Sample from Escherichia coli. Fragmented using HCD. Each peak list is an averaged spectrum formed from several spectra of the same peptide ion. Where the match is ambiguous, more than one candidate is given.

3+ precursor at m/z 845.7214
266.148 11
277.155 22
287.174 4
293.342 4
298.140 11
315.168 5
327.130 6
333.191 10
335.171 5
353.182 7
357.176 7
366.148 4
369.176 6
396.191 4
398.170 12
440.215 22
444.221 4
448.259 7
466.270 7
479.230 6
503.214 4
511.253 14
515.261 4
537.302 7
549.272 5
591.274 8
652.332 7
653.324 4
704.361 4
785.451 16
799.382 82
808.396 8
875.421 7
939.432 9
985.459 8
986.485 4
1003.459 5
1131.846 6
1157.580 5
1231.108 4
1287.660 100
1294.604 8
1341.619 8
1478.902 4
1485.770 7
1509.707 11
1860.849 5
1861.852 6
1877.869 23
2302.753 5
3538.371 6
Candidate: LYYAM[Oxidation]PEAASQYQQGNIEEWK (confident)
PTMs: oxidation on M5 | Elemental formula: C114H163N27O37S | Share of listed intensity explained: 35% | Cleavages seen: 10 of 20 | Order not shown by the fragments: L1-Y2, P6-A9, S10-Q11, Y12-Q14, G15-N16, W20-K21
Assigned peaks: 277.155: b2 | 298.140: int PEA | 333.191: y2 | 357.176: int NIE | 369.176: int PEAA | 398.170: int YYA | 440.215: b3 | 444.221: y3-18 | 511.253: b4 | 591.274: y4 | 704.361: y5 | 875.421: y7 | 939.432: y16^2 | 985.459: y8-18 | 1294.604: y10 | 1509.707: y12 | 1860.849: y16-17 | 1861.852: y16-17 M+1 | 1877.869: y16